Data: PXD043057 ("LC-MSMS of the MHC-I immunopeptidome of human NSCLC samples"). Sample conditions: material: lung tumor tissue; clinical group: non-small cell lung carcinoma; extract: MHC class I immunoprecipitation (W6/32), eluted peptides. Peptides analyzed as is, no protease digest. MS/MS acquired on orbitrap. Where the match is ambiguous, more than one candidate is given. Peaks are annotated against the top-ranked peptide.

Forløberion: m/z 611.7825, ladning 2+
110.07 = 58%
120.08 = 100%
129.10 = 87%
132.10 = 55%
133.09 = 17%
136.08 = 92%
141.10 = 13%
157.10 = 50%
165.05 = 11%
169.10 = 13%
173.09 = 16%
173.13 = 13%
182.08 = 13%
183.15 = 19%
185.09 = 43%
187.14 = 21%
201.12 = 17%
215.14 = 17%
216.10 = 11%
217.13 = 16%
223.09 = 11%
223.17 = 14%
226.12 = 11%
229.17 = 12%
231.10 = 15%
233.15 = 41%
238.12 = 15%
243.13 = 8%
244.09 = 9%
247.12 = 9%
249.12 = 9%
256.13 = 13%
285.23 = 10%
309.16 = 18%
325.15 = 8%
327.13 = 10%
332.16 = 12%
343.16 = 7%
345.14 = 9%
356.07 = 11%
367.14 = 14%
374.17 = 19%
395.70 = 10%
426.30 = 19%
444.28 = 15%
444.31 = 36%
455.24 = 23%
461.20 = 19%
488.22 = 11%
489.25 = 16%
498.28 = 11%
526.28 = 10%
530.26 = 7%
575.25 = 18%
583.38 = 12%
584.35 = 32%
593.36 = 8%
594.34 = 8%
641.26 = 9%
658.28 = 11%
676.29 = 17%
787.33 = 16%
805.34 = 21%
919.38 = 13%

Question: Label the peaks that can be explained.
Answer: Imm-F at 120.08, y1 at 132.10, a2 at 157.10, b2 at 185.09, y2-18 at 215.14, y2 at 233.15, int. ENT-18 at 327.13, b3 at 332.16, int. ENT at 345.14, int. PFE at 374.17, b4 at 461.20, int. PFEN at 488.22, b5 at 575.25, b6-18 at 658.28, b6 at 676.29, b7-18 at 787.33, b7 at 805.34, b8 at 919.38

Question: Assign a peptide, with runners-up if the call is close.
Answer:
* SPFENTENATI - 99%

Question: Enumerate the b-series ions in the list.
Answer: b2, b3, b4, b5, b6, b7 and b8.

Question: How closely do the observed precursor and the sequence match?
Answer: Taking 611.7829 as the calculated m/z, the error equals -0.7 ppm.